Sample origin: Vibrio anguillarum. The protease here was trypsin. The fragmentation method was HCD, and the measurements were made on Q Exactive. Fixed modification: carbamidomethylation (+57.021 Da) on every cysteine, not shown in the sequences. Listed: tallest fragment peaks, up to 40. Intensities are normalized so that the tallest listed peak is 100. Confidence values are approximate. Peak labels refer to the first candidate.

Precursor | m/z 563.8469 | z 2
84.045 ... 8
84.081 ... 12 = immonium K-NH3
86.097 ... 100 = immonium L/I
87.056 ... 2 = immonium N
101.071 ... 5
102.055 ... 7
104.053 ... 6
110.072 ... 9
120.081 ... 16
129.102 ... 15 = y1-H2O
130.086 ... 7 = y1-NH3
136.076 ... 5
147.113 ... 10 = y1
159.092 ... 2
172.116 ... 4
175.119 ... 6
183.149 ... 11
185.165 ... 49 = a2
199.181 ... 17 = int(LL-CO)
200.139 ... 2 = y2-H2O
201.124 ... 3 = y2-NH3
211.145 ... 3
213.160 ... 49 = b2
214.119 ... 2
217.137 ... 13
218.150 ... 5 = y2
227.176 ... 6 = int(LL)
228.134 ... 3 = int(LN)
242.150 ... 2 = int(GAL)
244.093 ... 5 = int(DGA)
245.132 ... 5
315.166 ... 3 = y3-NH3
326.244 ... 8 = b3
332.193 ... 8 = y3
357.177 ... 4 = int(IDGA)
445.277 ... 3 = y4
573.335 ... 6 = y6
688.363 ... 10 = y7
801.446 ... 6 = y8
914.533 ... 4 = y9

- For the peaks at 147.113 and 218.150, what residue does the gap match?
  The match is alanine (A): gap 71.037, residue mass 71.037.

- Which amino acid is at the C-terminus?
  Lysine (K).

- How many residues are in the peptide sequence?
  A total of 11 residues.

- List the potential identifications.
  VLLIDGALNAK
Match confidence: 0.99

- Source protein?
  Aldehyde-alcohol dehydrogenase (DYL72_02565, A0A289GCA6), residues 285 to 295 (other genes whose proteins hold it: 1).

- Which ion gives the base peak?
  m/z 86.097 represents immonium L/I, namely the immonium ion of leucine or isoleucine.

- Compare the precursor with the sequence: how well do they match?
  Theoretical m/z = 563.8452, thus error = +3.1 ppm.

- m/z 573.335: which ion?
  For m/z 573.335, the assignment is y6: the last 6 residues (GALNAK), charge 1+.